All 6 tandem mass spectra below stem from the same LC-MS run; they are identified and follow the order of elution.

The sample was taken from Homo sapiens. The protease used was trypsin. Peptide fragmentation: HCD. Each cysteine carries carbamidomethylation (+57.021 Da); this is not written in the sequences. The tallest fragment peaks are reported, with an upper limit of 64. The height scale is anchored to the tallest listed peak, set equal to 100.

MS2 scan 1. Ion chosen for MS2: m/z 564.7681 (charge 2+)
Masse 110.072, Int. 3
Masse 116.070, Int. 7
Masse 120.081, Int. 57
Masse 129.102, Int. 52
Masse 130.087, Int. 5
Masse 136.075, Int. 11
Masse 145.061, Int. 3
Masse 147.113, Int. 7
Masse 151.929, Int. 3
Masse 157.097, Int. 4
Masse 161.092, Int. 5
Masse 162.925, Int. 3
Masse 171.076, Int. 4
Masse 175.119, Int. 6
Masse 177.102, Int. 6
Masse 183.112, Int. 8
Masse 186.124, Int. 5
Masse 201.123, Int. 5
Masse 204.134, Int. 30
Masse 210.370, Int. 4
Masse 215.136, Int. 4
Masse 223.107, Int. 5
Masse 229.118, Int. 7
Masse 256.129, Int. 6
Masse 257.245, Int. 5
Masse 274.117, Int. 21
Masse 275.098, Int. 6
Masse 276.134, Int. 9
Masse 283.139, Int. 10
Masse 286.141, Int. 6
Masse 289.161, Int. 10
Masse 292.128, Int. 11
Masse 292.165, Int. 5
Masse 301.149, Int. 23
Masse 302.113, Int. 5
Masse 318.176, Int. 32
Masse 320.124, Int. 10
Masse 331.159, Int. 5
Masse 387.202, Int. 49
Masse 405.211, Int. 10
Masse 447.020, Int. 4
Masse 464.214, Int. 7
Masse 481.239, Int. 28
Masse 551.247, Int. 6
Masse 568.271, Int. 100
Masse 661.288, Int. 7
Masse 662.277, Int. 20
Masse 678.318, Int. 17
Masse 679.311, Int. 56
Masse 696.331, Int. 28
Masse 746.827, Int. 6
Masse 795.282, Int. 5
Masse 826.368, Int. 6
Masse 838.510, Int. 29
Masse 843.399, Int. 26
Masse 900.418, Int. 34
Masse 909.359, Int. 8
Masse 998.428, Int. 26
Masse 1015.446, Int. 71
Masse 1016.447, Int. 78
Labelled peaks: 147.11 is y1; 204.13 is y2; 318.18 is y3; 481.24 is y4; 568.27 is y5; 696.33 is y6; 843.40 is y7; 900.42 is y8; 1015.45 is y9; 229.12 is b2; 286.14 is b3; 129.10 is y1-18; 130.09 is y1-17; 186.12 is y2-18; 301.15 is y3-17; 464.21 is y4-17; 551.25 is y5-17; 678.32 is y6-18; 826.37 is y7-17; 998.43 is y9-17; 201.12 is a2; 276.13 is FQ internal; 320.12 is N(+0.98)GF internal; 120.08 is F immonium; 136.08 is Y immonium; 1016.45 is y9 13C
Match: LN(+0.98)GFQSYNGK (confidence 0.99)
Modified residues: deamidation on N2

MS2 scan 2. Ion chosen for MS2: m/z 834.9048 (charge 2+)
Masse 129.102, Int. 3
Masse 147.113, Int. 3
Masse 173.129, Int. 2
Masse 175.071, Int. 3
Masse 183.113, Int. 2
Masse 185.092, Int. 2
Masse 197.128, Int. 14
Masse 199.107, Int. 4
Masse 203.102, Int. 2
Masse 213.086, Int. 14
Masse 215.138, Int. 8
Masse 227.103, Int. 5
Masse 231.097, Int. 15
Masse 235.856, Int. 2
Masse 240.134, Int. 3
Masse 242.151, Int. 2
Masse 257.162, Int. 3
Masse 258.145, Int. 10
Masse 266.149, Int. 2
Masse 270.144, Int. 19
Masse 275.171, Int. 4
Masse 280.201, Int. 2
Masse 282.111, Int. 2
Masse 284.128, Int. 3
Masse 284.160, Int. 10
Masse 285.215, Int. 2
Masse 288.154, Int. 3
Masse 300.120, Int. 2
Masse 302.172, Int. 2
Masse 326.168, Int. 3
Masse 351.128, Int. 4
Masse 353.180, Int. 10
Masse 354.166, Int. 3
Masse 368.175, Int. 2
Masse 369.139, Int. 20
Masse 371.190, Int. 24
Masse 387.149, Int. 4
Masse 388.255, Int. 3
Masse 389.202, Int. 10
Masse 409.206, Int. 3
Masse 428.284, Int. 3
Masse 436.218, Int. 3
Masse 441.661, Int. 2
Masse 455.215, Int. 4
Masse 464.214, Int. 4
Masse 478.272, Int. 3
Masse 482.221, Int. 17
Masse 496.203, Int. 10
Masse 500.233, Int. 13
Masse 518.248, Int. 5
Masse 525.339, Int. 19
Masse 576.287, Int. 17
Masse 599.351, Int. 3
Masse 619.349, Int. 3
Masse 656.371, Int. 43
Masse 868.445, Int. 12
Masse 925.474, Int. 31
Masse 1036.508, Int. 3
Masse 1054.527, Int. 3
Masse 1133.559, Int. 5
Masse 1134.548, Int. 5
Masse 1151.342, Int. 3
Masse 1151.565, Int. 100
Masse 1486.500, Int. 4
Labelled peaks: 147.11 is y1; 275.17 is y2; 388.26 is y3; 599.35 is y5; 656.37 is y6; 868.45 is y8; 925.47 is y9; 1054.53 is y10; 1151.57 is y11; 576.29 is y11(2+); 175.07 is b2; 288.15 is b3; 389.20 is b4; 518.25 is b5; 129.10 is y1-18; 257.16 is y2-18; 258.15 is y2-17; 1036.51 is y10-18; 1133.56 is y11-18; 1134.55 is y11-17; 270.14 is b3-18; 371.19 is b4-18; 500.23 is b5-18; 185.09 is PN(+0.98)-28 internal; 197.13 is IT-18 internal; 199.11 is EP-28 internal; 203.10 is TE-28 internal; 213.09 is PN(+0.98) internal; 215.14 is IT internal; 227.10 is EP internal; 231.10 is TE internal; 242.15 is IQ internal; 284.16 is SIT-18 internal; 302.17 is SIT internal; 496.20 is PEGPN(+0.98) internal
Match: SSITEPEGPN(+0.98)GPNIQK (confidence 0.99)
Modified residues: deamidation on N10

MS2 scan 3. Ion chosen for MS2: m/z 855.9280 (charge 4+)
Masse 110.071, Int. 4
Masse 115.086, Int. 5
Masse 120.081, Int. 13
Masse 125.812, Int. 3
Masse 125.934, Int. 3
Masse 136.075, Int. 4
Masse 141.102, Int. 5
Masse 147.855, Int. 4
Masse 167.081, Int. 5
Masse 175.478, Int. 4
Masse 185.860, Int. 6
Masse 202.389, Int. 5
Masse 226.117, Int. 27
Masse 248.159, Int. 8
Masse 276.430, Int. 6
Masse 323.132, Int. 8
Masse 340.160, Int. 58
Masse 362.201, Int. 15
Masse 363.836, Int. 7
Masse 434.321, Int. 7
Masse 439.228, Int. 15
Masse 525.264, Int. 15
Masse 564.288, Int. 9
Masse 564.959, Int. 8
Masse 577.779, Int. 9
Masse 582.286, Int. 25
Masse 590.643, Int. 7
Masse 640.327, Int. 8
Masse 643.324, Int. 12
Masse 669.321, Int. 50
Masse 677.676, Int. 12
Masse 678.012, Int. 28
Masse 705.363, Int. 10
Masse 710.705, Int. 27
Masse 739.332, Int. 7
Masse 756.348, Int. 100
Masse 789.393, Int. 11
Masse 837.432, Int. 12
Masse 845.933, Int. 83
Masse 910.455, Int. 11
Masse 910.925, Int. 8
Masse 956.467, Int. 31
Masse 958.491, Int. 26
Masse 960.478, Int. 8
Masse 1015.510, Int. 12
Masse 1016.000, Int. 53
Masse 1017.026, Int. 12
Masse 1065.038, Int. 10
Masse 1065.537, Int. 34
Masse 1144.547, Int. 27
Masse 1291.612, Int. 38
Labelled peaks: 248.16 is y2; 362.20 is y3; 525.26 is y4; 582.29 is y5; 669.32 is y6; 756.35 is y7; 956.47 is y9; 1144.55 is y11; 1291.61 is y12; 643.32 is b6; 845.93 is b18(2+); 564.29 is b18(3+); 958.49 is b20(2+); 1015.51 is b21(2+); 1065.04 is b22(2+); 739.33 is y7-17; 226.12 is PQ internal; 340.16 is PQN internal; 439.23 is PQNV internal; 110.07 is H immonium; 120.08 is F immonium; 136.08 is Y immonium; 1065.54 is b22(2+) 13C
Match: LPHSAHPSGKPPSAPASAPQNVFSTTVSSGYNTK selected as M+1 (confidence 0.90)
Modified residues: none

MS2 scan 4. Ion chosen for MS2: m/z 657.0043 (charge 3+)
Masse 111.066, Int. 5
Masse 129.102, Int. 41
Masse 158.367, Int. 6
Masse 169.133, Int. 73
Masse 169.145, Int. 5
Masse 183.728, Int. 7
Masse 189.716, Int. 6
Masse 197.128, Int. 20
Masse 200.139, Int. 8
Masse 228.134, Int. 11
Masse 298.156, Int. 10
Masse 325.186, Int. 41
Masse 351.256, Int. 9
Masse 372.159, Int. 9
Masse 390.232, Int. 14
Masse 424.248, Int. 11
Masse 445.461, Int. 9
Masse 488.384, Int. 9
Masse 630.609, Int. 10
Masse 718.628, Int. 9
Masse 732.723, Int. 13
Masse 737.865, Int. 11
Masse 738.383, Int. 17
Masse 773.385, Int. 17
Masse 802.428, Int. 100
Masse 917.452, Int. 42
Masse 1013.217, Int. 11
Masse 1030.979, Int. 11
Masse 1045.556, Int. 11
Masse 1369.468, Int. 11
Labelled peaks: 390.23 is y4; 802.43 is y8; 917.45 is y9; 1045.56 is y10; 737.87 is y14(2+); 773.39 is y15(2+); 197.13 is b2; 325.19 is b3; 424.25 is b4; 738.38 is b8; 129.10 is y1-18; 169.13 is a2; 200.14 is VQ-28 internal; 228.13 is VQ internal
Match: PVQVAGADWKDPSVEGSVK (confidence 0.99)
Modified residues: none

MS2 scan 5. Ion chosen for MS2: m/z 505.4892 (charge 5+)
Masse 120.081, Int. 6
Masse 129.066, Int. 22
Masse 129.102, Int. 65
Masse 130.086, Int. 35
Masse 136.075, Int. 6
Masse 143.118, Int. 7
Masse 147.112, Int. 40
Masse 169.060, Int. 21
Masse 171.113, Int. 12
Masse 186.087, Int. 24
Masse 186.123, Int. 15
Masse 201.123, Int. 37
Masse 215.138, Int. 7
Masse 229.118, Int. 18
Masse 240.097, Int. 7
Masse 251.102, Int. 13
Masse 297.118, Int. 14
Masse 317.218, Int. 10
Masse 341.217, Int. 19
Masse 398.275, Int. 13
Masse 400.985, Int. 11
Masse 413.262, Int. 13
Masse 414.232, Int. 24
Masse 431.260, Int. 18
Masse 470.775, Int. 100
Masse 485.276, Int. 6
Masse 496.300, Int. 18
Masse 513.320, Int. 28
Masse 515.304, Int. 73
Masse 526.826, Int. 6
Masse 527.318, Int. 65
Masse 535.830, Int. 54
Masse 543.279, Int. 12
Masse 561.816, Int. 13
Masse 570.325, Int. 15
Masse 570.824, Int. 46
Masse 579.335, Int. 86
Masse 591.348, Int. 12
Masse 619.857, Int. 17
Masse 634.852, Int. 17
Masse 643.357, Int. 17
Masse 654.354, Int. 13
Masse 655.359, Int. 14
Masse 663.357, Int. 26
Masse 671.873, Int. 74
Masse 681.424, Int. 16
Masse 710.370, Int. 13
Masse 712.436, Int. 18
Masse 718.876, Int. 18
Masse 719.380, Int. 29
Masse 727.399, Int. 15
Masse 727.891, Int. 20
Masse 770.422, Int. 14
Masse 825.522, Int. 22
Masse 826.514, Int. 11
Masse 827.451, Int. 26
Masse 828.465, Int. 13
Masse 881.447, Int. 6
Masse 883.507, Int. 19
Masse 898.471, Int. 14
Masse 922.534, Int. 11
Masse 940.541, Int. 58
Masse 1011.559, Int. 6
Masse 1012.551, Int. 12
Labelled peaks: 147.11 is y1; 317.22 is y3; 431.26 is y4; 515.30 is y9(2+); 579.34 is y10(2+); 643.36 is y11(2+); 671.87 is y12(2+); 171.11 is b2; 398.28 is b4; 712.44 is b7; 825.52 is b8; 413.26 is b8(2+); 940.54 is b9; 470.78 is b9(2+); 527.32 is b10(2+); 591.35 is b11(2+); 619.86 is b12(2+); 129.10 is y1-18; 130.09 is y1-17; 414.23 is y4-17; 543.28 is y5-17; 570.33 is y10-18(2+); 570.82 is y10-17(2+); 634.85 is y11-17(2+); 663.36 is y12-17(2+); 922.53 is b9-18; 143.12 is a2; 186.09 is QG internal; 186.12 is GK internal; 201.12 is SL internal; 229.12 is ID internal
Match: IGKVKGEIDIQGQQSLRLENGIK (confidence 0.99)
Modified residues: none

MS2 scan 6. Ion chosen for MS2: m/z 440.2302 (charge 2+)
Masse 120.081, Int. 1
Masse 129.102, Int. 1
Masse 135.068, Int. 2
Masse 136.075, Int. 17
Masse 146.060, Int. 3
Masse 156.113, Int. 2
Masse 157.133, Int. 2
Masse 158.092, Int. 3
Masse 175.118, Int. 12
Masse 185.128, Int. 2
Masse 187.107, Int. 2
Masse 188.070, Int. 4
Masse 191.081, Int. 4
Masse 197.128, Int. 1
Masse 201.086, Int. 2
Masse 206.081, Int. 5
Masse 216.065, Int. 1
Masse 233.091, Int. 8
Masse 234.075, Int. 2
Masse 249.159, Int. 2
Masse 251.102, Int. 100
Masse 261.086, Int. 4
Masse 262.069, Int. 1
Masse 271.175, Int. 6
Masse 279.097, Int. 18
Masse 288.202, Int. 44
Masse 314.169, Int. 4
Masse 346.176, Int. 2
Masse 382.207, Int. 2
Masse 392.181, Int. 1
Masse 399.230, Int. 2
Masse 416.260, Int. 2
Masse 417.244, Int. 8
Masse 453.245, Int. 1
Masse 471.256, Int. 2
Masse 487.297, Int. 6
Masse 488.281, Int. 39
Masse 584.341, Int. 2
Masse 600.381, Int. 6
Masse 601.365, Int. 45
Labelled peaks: 175.12 is y1; 288.20 is y2; 417.24 is y3; 488.28 is y4; 601.37 is y5; 279.10 is b2; 392.18 is b3; 158.09 is y1-17; 271.18 is y2-17; 471.26 is y4-17; 584.34 is y5-17; 261.09 is b2-18; 251.10 is a2; 157.13 is LA-28 internal; 185.13 is LA internal; 201.09 is AQ(+0.98) internal; 314.17 is LAQ(+0.98) internal; 136.08 is Y immonium
Match: DYLAQ(+0.98)IR (confidence 0.99)
Modified residues: deamidation on Q5